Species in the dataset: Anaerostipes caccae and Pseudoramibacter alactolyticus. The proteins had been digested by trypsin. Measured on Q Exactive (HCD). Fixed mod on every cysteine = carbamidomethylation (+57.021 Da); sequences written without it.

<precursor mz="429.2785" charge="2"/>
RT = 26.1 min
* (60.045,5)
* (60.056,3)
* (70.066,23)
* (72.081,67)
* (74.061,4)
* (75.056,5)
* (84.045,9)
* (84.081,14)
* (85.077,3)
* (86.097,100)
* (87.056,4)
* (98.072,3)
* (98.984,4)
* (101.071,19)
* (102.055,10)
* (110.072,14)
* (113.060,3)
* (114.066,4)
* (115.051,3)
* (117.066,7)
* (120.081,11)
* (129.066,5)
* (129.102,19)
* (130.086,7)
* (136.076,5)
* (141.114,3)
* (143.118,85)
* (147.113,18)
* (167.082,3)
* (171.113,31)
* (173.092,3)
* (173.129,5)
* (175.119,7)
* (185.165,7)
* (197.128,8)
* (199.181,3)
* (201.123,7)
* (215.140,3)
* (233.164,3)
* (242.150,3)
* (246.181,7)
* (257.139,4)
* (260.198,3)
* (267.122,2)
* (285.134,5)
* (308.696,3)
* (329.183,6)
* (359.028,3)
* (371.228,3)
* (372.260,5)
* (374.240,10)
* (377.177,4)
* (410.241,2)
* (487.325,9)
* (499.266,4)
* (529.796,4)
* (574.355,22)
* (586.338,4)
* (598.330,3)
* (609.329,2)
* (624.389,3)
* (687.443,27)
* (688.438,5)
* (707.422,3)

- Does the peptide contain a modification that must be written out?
  No, nothing to report.

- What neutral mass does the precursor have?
  Neutral mass = 2 × (m/z − 1.00728) = 856.542 Da.

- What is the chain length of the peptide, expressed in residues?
  It has 9 residues.

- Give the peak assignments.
  immonium S = 60.045, immonium V = 72.081, immonium K-NH3 = 84.081, immonium L/I = 86.097, int. GA-CO = 101.071, int. GA = 129.066, y1-H2O = 129.102, y1-NH3 = 130.086, a2 = 143.118, y1 = 147.113, b2 = 171.113, int. LS-CO = 173.129, int. LS = 201.123, int. IGA = 242.150, y2 = 246.181, int. SIGA = 329.183, b4 = 371.228, y4 = 374.240, y5 = 487.325, y6 = 574.355, y7 = 687.443

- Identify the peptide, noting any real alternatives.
  - AVLSIGAVK, confident

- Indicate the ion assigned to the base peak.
  You are looking at immonium L/I at m/z 86.097, which corresponds to the immonium ion of leucine or isoleucine.

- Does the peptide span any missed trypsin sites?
  Zero missed sites.